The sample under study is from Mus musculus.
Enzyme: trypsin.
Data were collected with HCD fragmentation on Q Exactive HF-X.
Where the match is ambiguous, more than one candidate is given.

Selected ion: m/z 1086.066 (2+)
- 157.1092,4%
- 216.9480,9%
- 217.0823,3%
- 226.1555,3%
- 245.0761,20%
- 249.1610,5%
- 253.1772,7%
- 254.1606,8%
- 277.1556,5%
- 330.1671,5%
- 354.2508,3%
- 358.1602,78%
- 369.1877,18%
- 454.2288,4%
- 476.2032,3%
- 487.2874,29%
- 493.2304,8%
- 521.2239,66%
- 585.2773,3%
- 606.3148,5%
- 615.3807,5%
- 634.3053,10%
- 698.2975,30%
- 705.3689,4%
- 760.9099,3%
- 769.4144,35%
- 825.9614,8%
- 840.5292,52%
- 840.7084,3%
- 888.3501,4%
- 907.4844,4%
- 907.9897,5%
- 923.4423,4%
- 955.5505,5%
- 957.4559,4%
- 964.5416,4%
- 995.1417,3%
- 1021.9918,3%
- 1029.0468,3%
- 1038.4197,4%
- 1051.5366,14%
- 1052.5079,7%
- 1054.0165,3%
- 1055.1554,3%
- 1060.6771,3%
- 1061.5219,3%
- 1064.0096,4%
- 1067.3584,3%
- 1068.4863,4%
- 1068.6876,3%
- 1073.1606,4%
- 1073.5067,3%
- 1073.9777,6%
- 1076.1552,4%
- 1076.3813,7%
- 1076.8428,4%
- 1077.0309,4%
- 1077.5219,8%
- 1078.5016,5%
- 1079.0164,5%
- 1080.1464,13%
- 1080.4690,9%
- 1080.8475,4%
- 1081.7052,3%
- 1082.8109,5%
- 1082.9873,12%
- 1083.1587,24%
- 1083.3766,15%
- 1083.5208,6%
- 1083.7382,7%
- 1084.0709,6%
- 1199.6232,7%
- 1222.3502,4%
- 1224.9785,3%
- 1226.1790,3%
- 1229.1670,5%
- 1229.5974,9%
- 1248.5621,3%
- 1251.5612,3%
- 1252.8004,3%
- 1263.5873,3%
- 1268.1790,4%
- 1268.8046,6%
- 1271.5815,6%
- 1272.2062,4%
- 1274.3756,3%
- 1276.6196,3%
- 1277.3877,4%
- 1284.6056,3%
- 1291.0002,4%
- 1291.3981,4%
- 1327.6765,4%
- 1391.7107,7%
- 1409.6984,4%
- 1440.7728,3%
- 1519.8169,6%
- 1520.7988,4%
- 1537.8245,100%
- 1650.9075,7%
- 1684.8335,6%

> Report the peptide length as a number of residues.
18 residues long.

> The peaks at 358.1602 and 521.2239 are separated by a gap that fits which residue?
The residue mass of tyrosine (Y) is 163.0633, which matches the gap of 163.0637.

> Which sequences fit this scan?
DEIYIPLQDEDPKKPKDK
Probability correct: 99%

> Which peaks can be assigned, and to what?
487.2874 y4; 615.3807 y5; 840.5292 y7; 955.5505 y8; 1199.6232 y10; 1327.6765 y11; 1440.7728 y12; 1537.8245 y13; 769.4144 y13++; 1650.9075 y14; 825.9614 y14++; 907.4844 y15++; 245.0761 b2; 358.1602 b3; 521.2239 b4; 634.3053 b5; 1684.8335 b14; 1519.8169 y13-H2O; 1520.7988 y13-NH3; 760.9099 y13-NH3++; 217.0823 a2; 330.1671 a3; 493.2304 a4; 606.3148 a5; 226.1555 int PK; 249.1610 int IY-CO; 277.1556 int IY; 354.2508 int PKK; 454.2288 int PLQD; 698.2975 int PLQDED; 907.9897 y15++ M+1

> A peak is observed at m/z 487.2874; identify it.
At m/z 487.2874: y4, corresponding to the last 4 residues (PKDK), charge 1+.

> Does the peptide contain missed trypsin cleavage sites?
2 found, after K13 and K16.